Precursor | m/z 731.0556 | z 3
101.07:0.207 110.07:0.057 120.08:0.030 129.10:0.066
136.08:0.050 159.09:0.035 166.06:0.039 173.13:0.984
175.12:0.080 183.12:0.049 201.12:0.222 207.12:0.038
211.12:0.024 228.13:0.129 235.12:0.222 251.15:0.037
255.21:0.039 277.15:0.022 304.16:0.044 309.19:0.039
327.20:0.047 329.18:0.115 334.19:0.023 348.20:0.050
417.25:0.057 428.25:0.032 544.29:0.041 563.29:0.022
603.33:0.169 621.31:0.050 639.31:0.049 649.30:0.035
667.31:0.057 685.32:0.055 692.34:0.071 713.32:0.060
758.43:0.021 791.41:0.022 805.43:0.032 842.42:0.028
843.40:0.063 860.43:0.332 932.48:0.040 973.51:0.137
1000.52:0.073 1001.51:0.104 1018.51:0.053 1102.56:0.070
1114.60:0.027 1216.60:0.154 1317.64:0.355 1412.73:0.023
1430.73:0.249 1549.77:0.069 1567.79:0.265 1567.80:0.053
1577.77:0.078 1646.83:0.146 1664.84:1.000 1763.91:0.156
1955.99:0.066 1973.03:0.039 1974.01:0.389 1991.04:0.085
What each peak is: {"Q immonium": 101.07, "H immonium": 110.07, "W immonium": 159.09, "a_2": 173.13, "y_1": 175.12, "b_2": 201.12, "internal PH-28": 207.12, "internal VQ": 228.13, "internal PH": 235.12, "internal HL": 251.15, "y_2": 304.16, "internal VQV": 327.20, "b_3": 329.18, "internal VPH": 334.19, "internal PHL": 348.20, "y_3": 417.25, "b_4": 428.25, "internal PHLTN": 563.29, "y_4": 603.33, "internal PHLTNE": 692.34, "y_6-18": 842.42, "y_6-17": 843.40, "y_6": 860.43, "y_7": 973.51, "y_8": 1102.56, "y_9": 1216.60, "y_10": 1317.64, "y_11-18": 1412.73, "y_11": 1430.73, "y_12-18": 1549.77, "y_12": 1567.79, "y_13-18": 1646.83, "y_13": 1664.84, "y_14": 1763.91, "y_16-18": 1973.03, "y_16-17": 1974.01, "y_16": 1991.04}
Ranked matches:
#1 TVQVVPHLTNEIQEWIER 99%
Calculated monoisotopic mass: 2190.1433 Da
Precursor error: +0.8 ppm
Intensity explained: 83%
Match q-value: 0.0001
Order not fixed by the main ion series: T1-V2, Q13-E14

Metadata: The protease here was trypsin.